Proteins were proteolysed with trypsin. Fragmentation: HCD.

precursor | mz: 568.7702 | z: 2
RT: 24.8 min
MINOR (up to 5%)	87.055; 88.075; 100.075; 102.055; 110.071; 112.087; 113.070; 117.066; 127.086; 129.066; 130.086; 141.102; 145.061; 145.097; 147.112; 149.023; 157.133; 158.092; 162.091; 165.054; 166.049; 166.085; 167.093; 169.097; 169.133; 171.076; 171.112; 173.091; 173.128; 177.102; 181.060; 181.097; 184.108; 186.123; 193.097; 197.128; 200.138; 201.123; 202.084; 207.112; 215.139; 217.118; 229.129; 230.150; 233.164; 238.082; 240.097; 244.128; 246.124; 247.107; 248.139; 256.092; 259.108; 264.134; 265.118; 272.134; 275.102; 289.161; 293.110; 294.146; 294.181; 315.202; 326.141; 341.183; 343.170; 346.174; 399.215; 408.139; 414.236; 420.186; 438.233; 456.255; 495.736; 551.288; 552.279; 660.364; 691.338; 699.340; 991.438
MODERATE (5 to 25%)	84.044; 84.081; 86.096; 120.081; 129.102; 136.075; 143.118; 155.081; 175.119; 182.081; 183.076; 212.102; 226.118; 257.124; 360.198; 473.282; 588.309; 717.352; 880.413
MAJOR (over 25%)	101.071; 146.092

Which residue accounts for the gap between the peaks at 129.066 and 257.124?
Here the gap is 128.058, a match for glutamine (Q) with its residue mass of 128.059.

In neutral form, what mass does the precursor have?
Neutral mass: 1135.526 Da; formula: (m/z − 1.00728) × 2.

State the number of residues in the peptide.
9 residues in total.

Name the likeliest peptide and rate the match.
#1 [+57.0215]-AQYEDIANR | 0.90

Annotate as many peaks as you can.
175.119 is y1 | 289.161 is y2 | 360.198 is y3 | 473.282 is y4 | 588.309 is y5 | 717.352 is y6 | 880.413 is y7 | 129.066 is b1 | 257.124 is b2 | 420.186 is b3 | 158.092 is y1-NH3 | 272.134 is y2-NH3 | 343.170 is y3-NH3 | 456.255 is y4-NH3 | 699.340 is y6-H2O | 991.438 is y8-NH3 | 495.736 is y8-H2O(2+) | 240.097 is b2-NH3 | 101.071 is a1 | 229.129 is a2 | 265.118 is internal YE-CO | 275.102 is internal YE-H2O | 293.110 is internal YE | 408.139 is internal YED | 84.044 is imm(E-H2O) | 86.096 is imm(L/I) | 87.055 is imm(N) | 102.055 is imm(E) | 112.087 is imm(R-NH3) | 136.075 is imm(Y)

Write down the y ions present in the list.
y1, y2, y3, y4, y5, y6 and y7.

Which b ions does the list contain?
b1, b2 and b3.